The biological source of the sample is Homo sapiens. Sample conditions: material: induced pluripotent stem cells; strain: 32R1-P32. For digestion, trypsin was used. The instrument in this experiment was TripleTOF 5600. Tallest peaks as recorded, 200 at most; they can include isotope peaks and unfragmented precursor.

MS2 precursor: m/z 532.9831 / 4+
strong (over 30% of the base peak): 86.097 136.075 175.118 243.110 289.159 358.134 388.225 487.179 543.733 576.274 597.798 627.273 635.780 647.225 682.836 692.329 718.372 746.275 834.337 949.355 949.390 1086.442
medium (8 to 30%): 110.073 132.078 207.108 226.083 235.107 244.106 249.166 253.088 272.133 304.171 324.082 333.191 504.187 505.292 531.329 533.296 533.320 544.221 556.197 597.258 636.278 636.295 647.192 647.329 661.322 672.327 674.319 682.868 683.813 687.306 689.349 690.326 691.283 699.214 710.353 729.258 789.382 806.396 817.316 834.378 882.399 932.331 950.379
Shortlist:
#1 NQDEC(cam)VIALHDC(cam)NGDVNR, probability 0.99
Mods: carbamidomethylation on C5 and carbamidomethylation on C12
Theoretical neutral mass: 2127.9062 Da
Precursor error: -1.4 ppm
Matched intensity: 48%
Bond coverage: 12 of 17
From protein: Ubiquitin-associated protein 2-like (UBAP2L, Q14157)
Position in protein: 64-81
Species: Homo sapiens
Measured neutral mass: 2127.903 Da
Order taken from the database: N1-Q2, C5-V6, A8-L9, N13-D15
Ions assigned:
* 949.39 = y_8
* 692.33 = y_12++
* 86.10 = imm L/I
* 388.23 = y_3
* 635.78 = y_11++
* 627.27 = y_11-NH3++
* 543.73 = y_9++
* 487.18 = b_4
* 746.28 = b_6
* 834.34 = y_7
* 1086.44 = y_9
* 358.13 = b_3
* 243.11 = b_2
* 175.12 = y_1
* 289.16 = y_2
* 817.32 = y_7-NH3
* 636.28 = y_11++ iso1
* 110.07 = imm H
* 674.32 = y_6
* 729.26 = b_6-NH3
* 226.08 = b_2-NH3
* 683.81 = y_12-NH3++
* 932.33 = y_8-NH3
* 272.13 = y_2-NH3